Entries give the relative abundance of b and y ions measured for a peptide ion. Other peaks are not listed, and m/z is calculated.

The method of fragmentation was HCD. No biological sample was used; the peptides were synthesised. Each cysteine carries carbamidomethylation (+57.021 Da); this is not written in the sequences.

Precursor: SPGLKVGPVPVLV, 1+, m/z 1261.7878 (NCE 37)
Mz 242.114, relInt 100, ion b3 / Mz 355.198, relInt 48, ion b4 / Mz 582.361, relInt 27, ion b6 / Mz 427.292, relInt 27, ion y4 / Mz 483.293, relInt 18, ion b5
Mz 639.382, relInt 17, ion b7 / Mz 185.092, relInt 17, ion b2 / Mz 231.170, relInt 16, ion y2 / Mz 835.504, relInt 11, ion b9

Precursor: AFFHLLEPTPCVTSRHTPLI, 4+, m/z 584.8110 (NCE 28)
Mz 640.843, relInt 100, ion y11(2+) / Mz 858.451, relInt 48, ion b7 / Mz 739.893, relInt 39, ion y13(2+) / Mz 729.408, relInt 36, ion b6 / Mz 616.324, relInt 20, ion b5
Mz 342.239, relInt 20, ion y3 / Mz 132.102, relInt 15, ion y1 / Mz 691.366, relInt 15, ion y12(2+) / Mz 219.113, relInt 14, ion b2 / Mz 528.779, relInt 11, ion b9(2+)
Mz 706.710, relInt 11, ion y18(3+) / Mz 804.414, relInt 11, ion y14(2+) / Mz 503.240, relInt 10, ion b4 / Mz 493.598, relInt 10, ion y13(3+) / Mz 1056.551, relInt 10, ion b9
Mz 924.526, relInt 9, ion y8 / Mz 757.379, relInt 7, ion b13(2+) / Mz 429.729, relInt 7, ion b7(2+) / Mz 577.306, relInt 6, ion b10(2+) / Mz 657.688, relInt 5, ion y17(3+)
Mz 427.564, relInt 5, ion y11(3+) / Mz 245.186, relInt 5, ion y2 / Mz 443.286, relInt 5, ion y4 / Mz 574.307, relInt 5, ion y15(3+) / Mz 657.321, relInt 5, ion b11(2+)
Mz 365.208, relInt 4, ion b6(2+) / Mz 592.316, relInt 4, ion y10(2+)

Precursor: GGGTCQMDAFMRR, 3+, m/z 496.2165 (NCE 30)
Mz 607.765, relInt 100, ion y9(2+) / Mz 527.750, relInt 59, ion y8(2+) / Mz 340.687, relInt 45, ion y5(2+) / Mz 463.720, relInt 33, ion y7(2+) / Mz 686.800, relInt 33, ion y11(2+)
Mz 658.289, relInt 23, ion y10(2+) / Mz 175.119, relInt 20, ion y1 / Mz 115.050, relInt 11, ion b2 / Mz 680.366, relInt 8, ion y5 / Mz 398.200, relInt 7, ion y6(2+)
Mz 172.072, relInt 5, ion b3 / Mz 273.119, relInt 3, ion b4

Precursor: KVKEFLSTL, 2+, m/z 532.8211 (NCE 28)
Mz 233.150, relInt 100, ion y2 / Mz 832.493, relInt 91, ion b7 / Mz 745.461, relInt 87, ion b6 / Mz 837.472, relInt 39, ion y7 / Mz 132.102, relInt 39, ion y1
Mz 467.274, relInt 34, ion b8(2+) / Mz 933.540, relInt 34, ion b8 / Mz 936.540, relInt 29, ion y8 / Mz 320.182, relInt 24, ion y3 / Mz 632.377, relInt 19, ion b5
Mz 228.171, relInt 12, ion b2 / Mz 356.266, relInt 11, ion b3 / Mz 485.308, relInt 11, ion b4 / Mz 373.234, relInt 9, ion b6(2+) / Mz 416.750, relInt 8, ion b7(2+)
Mz 580.334, relInt 4, ion y5 / Mz 433.266, relInt 2, ion y4

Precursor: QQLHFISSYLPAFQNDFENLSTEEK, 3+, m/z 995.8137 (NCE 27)
Mz 884.905, relInt 100, ion y15(2+) / Mz 1217.631, relInt 70, ion b10 / Mz 1325.586, relInt 34, ion y11 / Mz 593.278, relInt 31, ion y5 / Mz 1104.547, relInt 27, ion b9
Mz 820.405, relInt 22, ion y7 / Mz 949.447, relInt 21, ion y8 / Mz 1211.543, relInt 20, ion y10 / Mz 1096.516, relInt 20, ion y9 / Mz 1768.802, relInt 18, ion y15
Mz 941.447, relInt 15, ion y16(2+) / Mz 1453.644, relInt 14, ion y12 / Mz 506.246, relInt 13, ion y4 / Mz 552.777, relInt 13, ion b9(2+) / Mz 767.420, relInt 13, ion b6
Mz 609.319, relInt 12, ion b10(2+) / Mz 657.846, relInt 11, ion b11(2+) / Mz 1600.713, relInt 10, ion y13 / Mz 706.362, relInt 9, ion y6 / Mz 405.198, relInt 8, ion y3
Mz 1385.721, relInt 8, ion b12 / Mz 800.860, relInt 7, ion y13(2+) / Mz 276.155, relInt 7, ion y2 / Mz 654.336, relInt 6, ion b5 / Mz 693.364, relInt 6, ion b12(2+)
Mz 854.452, relInt 6, ion b7 / Mz 147.113, relInt 5, ion y1 / Mz 507.267, relInt 5, ion b4 / Mz 1671.750, relInt 5, ion y14 / Mz 1532.790, relInt 5, ion b13
Mz 471.246, relInt 4, ion b8(2+) / Mz 727.326, relInt 3, ion y12(2+) / Mz 1197.082, relInt 3, ion b20(2+) / Mz 766.898, relInt 3, ion b13(2+) / Mz 830.928, relInt 2, ion b14(2+)
Mz 945.463, relInt 2, ion b16(2+) / Mz 1018.997, relInt 2, ion b17(2+) / Mz 1140.540, relInt 2, ion b19(2+) / Mz 887.949, relInt 2, ion b15(2+) / Mz 257.124, relInt 1, ion b2
Mz 427.730, relInt 1, ion b7(2+) / Mz 370.208, relInt 1, ion b3